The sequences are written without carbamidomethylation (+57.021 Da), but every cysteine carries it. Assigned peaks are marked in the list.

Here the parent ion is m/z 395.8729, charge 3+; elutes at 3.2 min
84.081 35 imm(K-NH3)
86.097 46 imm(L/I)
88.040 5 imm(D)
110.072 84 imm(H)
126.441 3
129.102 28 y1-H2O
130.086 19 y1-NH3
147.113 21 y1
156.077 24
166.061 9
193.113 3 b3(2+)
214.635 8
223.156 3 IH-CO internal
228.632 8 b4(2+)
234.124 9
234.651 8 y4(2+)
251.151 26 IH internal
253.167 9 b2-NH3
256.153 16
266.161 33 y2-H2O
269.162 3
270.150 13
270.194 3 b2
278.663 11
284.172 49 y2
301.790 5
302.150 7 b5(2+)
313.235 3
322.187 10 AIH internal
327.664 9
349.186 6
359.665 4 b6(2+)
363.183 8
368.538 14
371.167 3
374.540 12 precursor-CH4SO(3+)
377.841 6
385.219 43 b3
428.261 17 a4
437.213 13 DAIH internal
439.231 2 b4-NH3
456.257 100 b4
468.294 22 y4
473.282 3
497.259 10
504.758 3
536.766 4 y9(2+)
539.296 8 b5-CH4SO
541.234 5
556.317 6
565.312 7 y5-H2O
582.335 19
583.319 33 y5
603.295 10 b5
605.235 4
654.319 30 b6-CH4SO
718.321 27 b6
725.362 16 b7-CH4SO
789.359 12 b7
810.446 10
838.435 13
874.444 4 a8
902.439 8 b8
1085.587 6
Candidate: IRDAM[+15.9949]DAIHK (firm)
Formula: C49H84N16O16S; Explained intensity: 77%; Backbone bonds with an ion: 9 of 9; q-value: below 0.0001; Organism: Sordaria macrospora; Cleavage: one end was not made by the enzyme

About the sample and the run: Material from Sordaria macrospora was analysed. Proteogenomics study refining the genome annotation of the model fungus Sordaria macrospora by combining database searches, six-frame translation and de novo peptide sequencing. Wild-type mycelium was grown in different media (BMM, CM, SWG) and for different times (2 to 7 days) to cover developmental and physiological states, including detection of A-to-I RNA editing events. Protease used: trypsin.